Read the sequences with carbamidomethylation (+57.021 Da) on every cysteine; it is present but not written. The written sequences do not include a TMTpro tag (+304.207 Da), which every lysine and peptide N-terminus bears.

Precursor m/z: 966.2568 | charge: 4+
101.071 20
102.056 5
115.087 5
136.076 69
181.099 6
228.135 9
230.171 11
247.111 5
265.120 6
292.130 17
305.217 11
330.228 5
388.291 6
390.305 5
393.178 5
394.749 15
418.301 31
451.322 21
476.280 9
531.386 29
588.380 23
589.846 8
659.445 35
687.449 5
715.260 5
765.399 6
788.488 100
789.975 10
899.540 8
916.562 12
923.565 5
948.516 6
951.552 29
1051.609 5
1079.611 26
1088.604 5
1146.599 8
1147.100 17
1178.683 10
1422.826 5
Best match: LAGLEQAVLSPGQNSGNYFAPIPSEDHAENK
Probability: 0.60
Alternative assignments: none
What each peak is:
101.071 20 immonium Q
102.056 5 immonium E
115.087 5 ?
136.076 69 immonium Y
181.099 6 ?
228.135 9 ?
230.171 11 ?
247.111 5 ?
265.120 6 ?
292.130 17 ?
305.217 11 cleaved tag
330.228 5 ?
388.291 6 ?
390.305 5 a1+
393.178 5 ?
394.749 15 ?
418.301 31 b1+
451.322 21 y1+
476.280 9 ?
531.386 29 ?
588.380 23 ?
589.846 8 ?
659.445 35 b4+
687.449 5 ?
715.260 5 ?
765.399 6 ?
788.488 100 b5+
789.975 10 ?
899.540 8 ?
916.562 12 ?
923.565 5 ?
948.516 6 ?
951.552 29 ?
1051.609 5 ?
1079.611 26 ?
1088.604 5 ?
1146.599 8 ?
1147.100 17 ?
1178.683 10 ?
1422.826 5 b12-H2O+

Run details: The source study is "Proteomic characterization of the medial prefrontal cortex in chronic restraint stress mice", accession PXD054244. The sample was prepared from Mus musculus. The sample: material: medial prefrontal cortex. Peptides were generated by digestion with trypsin. Instrument | Orbitrap Fusion Lumos.